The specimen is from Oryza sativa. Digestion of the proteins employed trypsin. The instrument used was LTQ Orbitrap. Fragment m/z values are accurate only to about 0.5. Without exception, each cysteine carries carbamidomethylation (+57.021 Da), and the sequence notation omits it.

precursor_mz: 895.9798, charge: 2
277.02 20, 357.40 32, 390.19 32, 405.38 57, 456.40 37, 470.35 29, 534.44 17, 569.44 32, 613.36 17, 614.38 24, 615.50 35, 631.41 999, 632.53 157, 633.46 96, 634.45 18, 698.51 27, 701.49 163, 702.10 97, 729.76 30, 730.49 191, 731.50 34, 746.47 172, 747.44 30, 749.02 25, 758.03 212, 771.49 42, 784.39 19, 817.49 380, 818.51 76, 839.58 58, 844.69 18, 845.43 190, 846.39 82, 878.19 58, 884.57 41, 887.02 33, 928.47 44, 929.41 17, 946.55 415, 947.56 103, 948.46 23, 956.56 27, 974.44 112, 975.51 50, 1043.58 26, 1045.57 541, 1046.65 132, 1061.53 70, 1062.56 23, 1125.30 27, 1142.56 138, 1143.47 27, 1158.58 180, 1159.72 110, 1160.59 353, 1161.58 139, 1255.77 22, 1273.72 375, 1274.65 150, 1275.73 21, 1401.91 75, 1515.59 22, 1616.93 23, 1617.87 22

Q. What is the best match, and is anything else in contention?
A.
  IYLKDIVESVPETER: 99%

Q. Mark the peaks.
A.
  405.38 y3
  534.44 y4
  631.41 y5
  730.49 y6
  817.49 y7
  946.55 y8
  1045.57 y9
  1158.58 y10
  1273.72 y11
  1401.91 y12
  701.49 y12^2
  758.03 y13^2
  839.58 y14^2
  390.19 b3
  633.46 b5
  746.47 b6
  845.43 b7
  974.44 b8
  1061.53 b9
  1160.59 b10
  1616.93 b14
  613.36 y5-H2O
  614.38 y5-NH3
  928.47 y8-H2O
  1255.77 y11-H2O
  749.02 y13-H2O^2
  615.50 b5-H2O
  956.56 b8-H2O
  1043.58 b9-H2O
  887.02 prec-H2O^2
  632.53 y5+i
  634.45 b5+i
  731.50 y6+i
  747.44 b6+i
  818.51 y7+i
  846.39 b7+i
  947.56 y8+i
  975.51 b8+i
  1046.65 y9+i
  1062.56 b9+i
  1159.72 y10+i
  1161.58 b10+i
  1274.65 y11+i
  1617.87 b14+i

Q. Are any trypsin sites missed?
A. 1 found, after K4.